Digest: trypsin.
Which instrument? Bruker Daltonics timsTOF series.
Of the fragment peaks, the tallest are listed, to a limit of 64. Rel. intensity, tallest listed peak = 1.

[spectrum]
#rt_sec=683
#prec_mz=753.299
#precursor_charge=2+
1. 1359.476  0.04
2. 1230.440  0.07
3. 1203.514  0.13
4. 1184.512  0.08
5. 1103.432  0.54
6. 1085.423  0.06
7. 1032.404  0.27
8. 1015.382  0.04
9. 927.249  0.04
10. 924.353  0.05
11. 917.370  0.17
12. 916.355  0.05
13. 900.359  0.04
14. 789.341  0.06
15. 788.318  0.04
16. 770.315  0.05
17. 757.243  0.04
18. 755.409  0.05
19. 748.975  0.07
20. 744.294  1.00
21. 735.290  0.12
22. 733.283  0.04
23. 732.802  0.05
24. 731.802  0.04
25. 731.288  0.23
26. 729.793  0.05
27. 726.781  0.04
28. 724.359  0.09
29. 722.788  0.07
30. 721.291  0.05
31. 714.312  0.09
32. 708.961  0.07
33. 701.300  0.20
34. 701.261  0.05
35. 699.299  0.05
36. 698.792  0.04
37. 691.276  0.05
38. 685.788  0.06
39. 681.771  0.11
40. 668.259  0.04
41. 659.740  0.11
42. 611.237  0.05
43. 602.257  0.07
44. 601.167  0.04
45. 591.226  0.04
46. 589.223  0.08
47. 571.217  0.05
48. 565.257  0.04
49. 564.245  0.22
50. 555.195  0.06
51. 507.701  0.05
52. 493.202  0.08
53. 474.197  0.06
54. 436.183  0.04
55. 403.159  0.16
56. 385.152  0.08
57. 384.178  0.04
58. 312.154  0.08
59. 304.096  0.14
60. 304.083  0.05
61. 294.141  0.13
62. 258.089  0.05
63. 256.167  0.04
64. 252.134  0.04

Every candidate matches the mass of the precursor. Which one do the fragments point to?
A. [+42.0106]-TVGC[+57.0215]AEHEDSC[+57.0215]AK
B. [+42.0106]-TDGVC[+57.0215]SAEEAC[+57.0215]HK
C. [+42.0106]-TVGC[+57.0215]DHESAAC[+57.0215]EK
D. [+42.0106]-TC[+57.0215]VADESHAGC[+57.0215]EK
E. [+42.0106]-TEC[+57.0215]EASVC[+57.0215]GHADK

It's D: [+42.0106]-TC[+57.0215]VADESHAGC[+57.0215]EK. A count of matched b and y ions gives 2 for A, 3 for B, 4 for C, 14 for D and 2 for E.

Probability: 0.85
Annotation: y3 = 436.183, y4 = 493.202, y5 = 564.245, y6 = 701.300, y7 = 788.318, y8 = 917.370, y9 = 1032.404, y10 = 1103.432, y12 2+ = 681.771, b2 = 304.096, b3 = 403.159, b4 = 474.197, b5 = 589.223, b11 = 1230.440, b12 = 1359.476, y7-H2O = 770.315, y8-NH3 = 900.359, y9-NH3 = 1015.382, y9-H2O 2+ = 507.701, y10-H2O = 1085.423, y11-H2O = 1184.512, b3-H2O = 385.152, b5-H2O = 571.217, b8-H2O = 924.353, precursor-H2O 2+ = 744.294